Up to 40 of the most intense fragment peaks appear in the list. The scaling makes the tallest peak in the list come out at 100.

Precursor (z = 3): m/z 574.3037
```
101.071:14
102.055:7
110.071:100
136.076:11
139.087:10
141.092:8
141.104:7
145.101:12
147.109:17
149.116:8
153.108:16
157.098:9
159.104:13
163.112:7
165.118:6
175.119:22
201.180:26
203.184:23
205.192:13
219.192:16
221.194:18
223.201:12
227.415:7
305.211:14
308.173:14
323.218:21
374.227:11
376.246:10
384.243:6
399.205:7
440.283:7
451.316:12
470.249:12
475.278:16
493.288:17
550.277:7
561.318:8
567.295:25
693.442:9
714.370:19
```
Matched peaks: y1+ +R at 175.119, y3+ +HS at 399.205, y4+ +A at 470.249, y5+ +P at 567.295, y6+ +F at 714.370, b2+ +[+304.2054]-ST at 493.288, y5-NH3+ at 550.277, b2-H2O+ at 475.278, Imm-Q at 101.071, Imm-H at 110.071, intact tag at 305.211
Leading candidate: [+304.2054]-STLGQTDFPAHSR
Match confidence: 99%
Elemental formula: C67[13C]7H117N22[15N]O24 | Calculated mass: 1719.8847 Da | Bond coverage: 6 of 12 | Order taken from the database: S1-T2, L3-D7, H11-S12

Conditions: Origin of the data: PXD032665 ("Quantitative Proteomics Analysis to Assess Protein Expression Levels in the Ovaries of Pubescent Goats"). Species: Capra hircus. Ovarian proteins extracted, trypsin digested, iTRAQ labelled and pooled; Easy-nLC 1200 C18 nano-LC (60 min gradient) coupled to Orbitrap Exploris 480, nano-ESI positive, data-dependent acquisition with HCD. Sample details: strain: Anhui white goat; material: ovary; itraq mix: prepubertal and pubertal ovaries. The peptides result from digestion with trypsin.